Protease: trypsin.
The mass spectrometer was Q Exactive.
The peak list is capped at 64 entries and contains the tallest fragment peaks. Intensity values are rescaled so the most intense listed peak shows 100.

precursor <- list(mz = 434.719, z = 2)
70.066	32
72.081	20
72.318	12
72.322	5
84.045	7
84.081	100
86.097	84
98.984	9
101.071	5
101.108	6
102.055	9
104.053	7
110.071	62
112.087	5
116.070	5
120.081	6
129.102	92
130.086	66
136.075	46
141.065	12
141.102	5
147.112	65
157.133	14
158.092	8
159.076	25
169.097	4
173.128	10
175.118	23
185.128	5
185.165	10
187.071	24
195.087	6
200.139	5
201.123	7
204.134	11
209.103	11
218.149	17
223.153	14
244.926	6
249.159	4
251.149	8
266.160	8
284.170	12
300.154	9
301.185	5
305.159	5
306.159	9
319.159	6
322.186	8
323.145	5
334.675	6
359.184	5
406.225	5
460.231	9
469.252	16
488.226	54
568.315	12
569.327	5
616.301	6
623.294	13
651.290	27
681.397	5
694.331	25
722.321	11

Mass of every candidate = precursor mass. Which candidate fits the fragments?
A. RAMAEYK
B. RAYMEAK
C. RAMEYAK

C = RAMEYAK. Compare the matched b and y ions: 3 for A, 4 for B and 6 for C.

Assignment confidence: 95%
Peak assignments: y(1) +K = 147.112 | y(2) +A = 218.149 | b(3) +RAM = 359.184 | b(4) +E = 488.226 | b(5) +Y = 651.290 | b(6) +A = 722.321 | y(1)-H2O = 129.102 | y(1)-NH3 = 130.086 | y(2)-H2O = 200.139 | y(2)-NH3 = 201.123 | a(4) = 460.231 | a(5) = 623.294 | a(6) = 694.331 | imm. E-H2O = 84.045 | imm. K-NH3 = 84.081 | imm. K = 101.108 | imm. E = 102.055 | imm. M = 104.053 | imm. R-NH3 = 112.087 | imm. Y = 136.075